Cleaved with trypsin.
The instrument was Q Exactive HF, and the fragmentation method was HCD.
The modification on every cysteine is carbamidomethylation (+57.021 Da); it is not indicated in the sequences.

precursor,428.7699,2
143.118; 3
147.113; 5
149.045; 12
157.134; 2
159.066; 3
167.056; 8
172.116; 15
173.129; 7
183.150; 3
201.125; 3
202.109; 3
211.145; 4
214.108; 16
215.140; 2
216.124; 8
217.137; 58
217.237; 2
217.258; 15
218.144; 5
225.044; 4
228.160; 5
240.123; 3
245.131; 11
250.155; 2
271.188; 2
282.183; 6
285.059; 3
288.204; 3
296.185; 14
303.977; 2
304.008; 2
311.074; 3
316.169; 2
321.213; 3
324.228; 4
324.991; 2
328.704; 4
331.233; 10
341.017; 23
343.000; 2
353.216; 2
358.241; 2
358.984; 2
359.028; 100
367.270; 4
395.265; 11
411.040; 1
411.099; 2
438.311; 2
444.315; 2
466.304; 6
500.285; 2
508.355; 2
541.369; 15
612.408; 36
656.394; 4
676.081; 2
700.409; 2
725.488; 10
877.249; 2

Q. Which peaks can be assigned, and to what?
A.
m/z 147.113: y1+
m/z 331.233: y3+
m/z 444.315: y4+
m/z 541.369: y5+
m/z 271.188: y5++
m/z 612.408: y6+
m/z 725.488: y7+
m/z 245.131: b2+
m/z 316.169: b3+
m/z 201.125: y2-NH3+
m/z 217.137: a2+
m/z 282.183: int IAP
m/z 324.228: int PIL
m/z 395.265: int IAPI

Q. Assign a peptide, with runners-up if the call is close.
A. MIAPILAK 99%

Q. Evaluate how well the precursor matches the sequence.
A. The mass error is +0.1 ppm, as the calculated m/z is 428.7699.

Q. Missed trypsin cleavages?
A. Count: 0.

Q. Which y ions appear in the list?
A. y1, y3, y4, y5, y6 and y7.